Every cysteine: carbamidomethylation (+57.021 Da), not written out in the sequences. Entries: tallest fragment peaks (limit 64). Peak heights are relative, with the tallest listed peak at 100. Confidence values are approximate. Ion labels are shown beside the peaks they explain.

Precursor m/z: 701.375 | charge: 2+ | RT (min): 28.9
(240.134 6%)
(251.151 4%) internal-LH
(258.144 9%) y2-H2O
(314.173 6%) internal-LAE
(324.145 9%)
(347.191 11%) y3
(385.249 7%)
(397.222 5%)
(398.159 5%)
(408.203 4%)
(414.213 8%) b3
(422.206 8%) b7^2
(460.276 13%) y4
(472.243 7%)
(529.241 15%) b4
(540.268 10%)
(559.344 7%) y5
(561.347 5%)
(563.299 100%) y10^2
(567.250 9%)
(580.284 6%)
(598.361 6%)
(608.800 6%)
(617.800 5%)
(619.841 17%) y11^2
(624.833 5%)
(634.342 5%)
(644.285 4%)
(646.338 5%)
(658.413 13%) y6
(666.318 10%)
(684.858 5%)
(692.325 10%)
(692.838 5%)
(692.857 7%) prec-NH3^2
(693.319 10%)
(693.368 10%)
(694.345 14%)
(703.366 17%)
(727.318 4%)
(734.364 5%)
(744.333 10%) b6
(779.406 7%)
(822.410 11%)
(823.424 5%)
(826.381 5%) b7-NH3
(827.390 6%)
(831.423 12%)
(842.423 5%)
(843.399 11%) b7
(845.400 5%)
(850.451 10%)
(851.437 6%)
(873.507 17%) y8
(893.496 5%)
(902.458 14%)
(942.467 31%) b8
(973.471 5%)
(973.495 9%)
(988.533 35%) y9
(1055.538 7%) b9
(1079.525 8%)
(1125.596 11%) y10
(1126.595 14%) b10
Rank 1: YLHDNTVVLAEK
Probability correct: 99%
Elemental formula: C63H100N16O20
Calculated monoisotopic mass: 1400.7300 Da
Matched intensity: 54%
Bond coverage: 9 of 11
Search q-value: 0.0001
Measured neutral mass: 1400.735 Da

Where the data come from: The specimen is from Adineta vaga. Experimental condition: material: whole animal soluble protein extract. Protease used: trypsin. Acquisition instrument: timsTOF Pro.